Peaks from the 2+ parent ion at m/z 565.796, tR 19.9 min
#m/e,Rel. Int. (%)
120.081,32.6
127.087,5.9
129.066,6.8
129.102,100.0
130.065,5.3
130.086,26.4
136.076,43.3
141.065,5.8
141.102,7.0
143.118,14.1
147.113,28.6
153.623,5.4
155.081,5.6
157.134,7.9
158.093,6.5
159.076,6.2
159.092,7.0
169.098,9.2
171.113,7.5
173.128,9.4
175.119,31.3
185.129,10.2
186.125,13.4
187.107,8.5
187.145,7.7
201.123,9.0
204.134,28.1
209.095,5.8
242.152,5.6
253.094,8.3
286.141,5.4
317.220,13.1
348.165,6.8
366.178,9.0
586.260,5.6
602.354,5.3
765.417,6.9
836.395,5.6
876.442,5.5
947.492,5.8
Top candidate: LDHYGIDLGK
Est. probability: 0.99
Mods: none; Molecular formula: C51H79N13O16; Monoisotopic mass: 1129.5768 Da; Intensity explained: 58%; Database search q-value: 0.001; Residues the ladder does not order: L1-H3, I6-D7
Assigned peaks: y1-H2O at 129.102 | imm(Y) at 136.076 | y1 at 147.113 | y2 at 204.134 | y1-NH3 at 130.086 | y2-H2O at 186.125 | y3 at 317.220 | b3 at 366.178 | a2 at 201.123 | y2-NH3 at 187.107 | y7 at 765.417 | b3-H2O at 348.165 | b5 at 586.260 | GID internal at 286.141 | y6 at 602.354

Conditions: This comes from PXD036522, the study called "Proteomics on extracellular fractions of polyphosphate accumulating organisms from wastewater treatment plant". Experimental condition: organism: polyphosphate accumulating organism enrichment (Ca. Accumulibacter, Dechloromonas); material: extracellular polymeric substances of enrichment biomass; treatment: 13C-acetate labelling; medium: mineral medium with acetate and yeast extract; setting: anaerobic-aerobic sequencing batch reactor, end of aerobic phase; extract: alkaline EPS extraction (0.1 M NaOH, 80 °C). Peptides were generated by digestion with trypsin. Acquired on Q Exactive with HCD.